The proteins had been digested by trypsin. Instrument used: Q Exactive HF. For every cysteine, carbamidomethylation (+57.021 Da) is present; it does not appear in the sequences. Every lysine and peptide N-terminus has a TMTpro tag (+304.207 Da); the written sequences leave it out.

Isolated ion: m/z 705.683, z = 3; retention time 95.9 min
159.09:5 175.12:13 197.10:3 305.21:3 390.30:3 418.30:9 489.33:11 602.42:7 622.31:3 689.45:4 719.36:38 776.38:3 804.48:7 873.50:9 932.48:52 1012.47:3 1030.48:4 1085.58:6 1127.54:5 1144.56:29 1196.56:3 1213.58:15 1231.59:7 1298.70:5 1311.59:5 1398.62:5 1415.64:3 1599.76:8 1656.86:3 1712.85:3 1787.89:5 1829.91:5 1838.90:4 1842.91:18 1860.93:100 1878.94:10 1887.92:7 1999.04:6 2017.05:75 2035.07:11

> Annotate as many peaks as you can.
175.12 y1 +R | 622.31 y5 | 719.36 y6 +P | 932.48 y8 +GR | 1144.56 y10 +PD | 418.30 b1 +L | 489.33 b2 +A | 602.42 b3 +L | 689.45 b4 +S | 804.48 b5 +D | 1030.48 y9-NH3 | 1127.54 y10-NH3 | 1213.58 y11-H3PO4 | 1415.64 y13-H3PO4 | 1599.76 y15-H3PO4 | 873.50 b6-H3PO4 | 1085.58 b8-H3PO4 | 1298.70 b10-H3PO4 | 1656.86 b14-H3PO4 | 390.30 a1 | 159.09 imm(W) | 305.21 intact tag

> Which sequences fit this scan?
LALSDS[Phospho]PDGRPGGFWR
Match confidence: confident, 99%

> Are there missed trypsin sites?
Missed sites: 0.

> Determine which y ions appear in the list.
y1, y5, y6, y8 and y10.

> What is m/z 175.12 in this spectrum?
m/z 175.12 is labelled y1, which refers to the last residue (R), charge 1+.

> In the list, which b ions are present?
b1, b2, b3, b4 and b5.